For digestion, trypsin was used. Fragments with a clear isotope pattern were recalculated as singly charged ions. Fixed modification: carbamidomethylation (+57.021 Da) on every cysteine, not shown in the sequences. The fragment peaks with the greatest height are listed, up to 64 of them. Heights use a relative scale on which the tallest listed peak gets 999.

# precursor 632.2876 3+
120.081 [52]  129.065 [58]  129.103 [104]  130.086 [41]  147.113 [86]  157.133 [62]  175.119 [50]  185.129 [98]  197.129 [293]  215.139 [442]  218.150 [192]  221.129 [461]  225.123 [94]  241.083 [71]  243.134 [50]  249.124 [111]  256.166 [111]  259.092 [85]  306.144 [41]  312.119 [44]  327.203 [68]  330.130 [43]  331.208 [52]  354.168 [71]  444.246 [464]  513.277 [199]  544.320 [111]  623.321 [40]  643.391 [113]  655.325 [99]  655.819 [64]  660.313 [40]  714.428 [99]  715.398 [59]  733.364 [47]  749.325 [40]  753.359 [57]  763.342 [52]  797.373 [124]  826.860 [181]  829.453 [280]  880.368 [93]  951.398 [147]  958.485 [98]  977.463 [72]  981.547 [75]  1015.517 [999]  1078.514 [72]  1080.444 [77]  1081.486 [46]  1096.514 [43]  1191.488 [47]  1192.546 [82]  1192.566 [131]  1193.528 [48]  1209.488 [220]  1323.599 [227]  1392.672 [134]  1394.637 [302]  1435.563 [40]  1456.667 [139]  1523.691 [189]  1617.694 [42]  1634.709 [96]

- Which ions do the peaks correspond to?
  imm(F) = 120.081; y1-H2O = 129.103; y1-NH3 = 130.086; y1 = 147.113; a2 = 215.139; y2 = 218.150; b2-H2O = 225.123; b2 = 243.134; int(EEA-H2O) = 312.119; int(EEA) = 330.130; b3-H2O = 354.168; y4 = 444.246; y14^2 = 826.860; y8 = 977.463; y9 = 1078.514; y10 = 1192.566; y11 = 1323.599; y12 = 1394.637; y13 = 1523.691; y14-H2O = 1634.709

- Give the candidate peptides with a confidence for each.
  EIEEAMNTFDRDPEAK
Reliability: 0.99

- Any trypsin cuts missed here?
  The chain stayed uncut after R11, which makes 1.